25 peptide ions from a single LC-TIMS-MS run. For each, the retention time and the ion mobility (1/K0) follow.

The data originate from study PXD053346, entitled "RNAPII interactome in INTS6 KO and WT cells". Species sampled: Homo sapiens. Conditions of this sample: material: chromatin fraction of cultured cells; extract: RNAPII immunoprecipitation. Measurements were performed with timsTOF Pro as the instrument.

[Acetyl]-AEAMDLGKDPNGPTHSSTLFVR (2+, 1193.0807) RT 27.4 min; 1/K0 = 1.257
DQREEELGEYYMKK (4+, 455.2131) RT 17.7 min; 1/K0 = 0.735
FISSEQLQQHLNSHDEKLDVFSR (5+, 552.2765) RT 25.9 min; 1/K0 = 0.839
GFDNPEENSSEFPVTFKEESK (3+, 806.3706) RT 25.9 min; 1/K0 = 1.008
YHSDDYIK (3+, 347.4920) RT 9.6 min; 1/K0 = 0.682
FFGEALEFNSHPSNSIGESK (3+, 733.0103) RT 28.0 min; 1/K0 = 0.921
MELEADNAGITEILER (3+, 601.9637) RT 35.1 min; 1/K0 = 0.856
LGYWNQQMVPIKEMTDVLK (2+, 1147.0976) RT 38.5 min; 1/K0 = 1.245
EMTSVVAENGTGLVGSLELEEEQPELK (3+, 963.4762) RT 37.0 min; 1/K0 = 1.122
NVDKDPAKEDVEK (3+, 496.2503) RT 6.3 min; 1/K0 = 0.803
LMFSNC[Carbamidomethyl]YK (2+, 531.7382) RT 20.4 min; 1/K0 = 0.836
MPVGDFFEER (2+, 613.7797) RT 29.7 min; 1/K0 = 0.909
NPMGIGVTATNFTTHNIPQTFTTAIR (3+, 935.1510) RT 34.3 min; 1/K0 = 1.076
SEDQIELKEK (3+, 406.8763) RT 11.0 min; 1/K0 = 0.711
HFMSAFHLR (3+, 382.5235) RT 20.2 min; 1/K0 = 0.718
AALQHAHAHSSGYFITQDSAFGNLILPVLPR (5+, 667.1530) RT 37.2 min; 1/K0 = 0.918
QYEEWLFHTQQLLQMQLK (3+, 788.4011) RT 41.6 min; 1/K0 = 0.986
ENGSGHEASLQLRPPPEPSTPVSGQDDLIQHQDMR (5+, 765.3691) RT 23.5 min; 1/K0 = 0.997
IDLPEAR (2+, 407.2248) RT 17.4 min; 1/K0 = 0.769
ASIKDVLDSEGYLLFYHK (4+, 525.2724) RT 38.7 min; 1/K0 = 0.802
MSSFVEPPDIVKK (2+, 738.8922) RT 23.3 min; 1/K0 = 1.006
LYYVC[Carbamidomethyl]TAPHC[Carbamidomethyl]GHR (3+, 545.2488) RT 12.7 min; 1/K0 = 0.800
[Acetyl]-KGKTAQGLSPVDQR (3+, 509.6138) RT 12.2 min; 1/K0 = 0.753
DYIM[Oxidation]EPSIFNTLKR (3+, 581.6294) RT 31.1 min; 1/K0 = 0.857
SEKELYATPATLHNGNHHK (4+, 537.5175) RT 9.5 min; 1/K0 = 0.787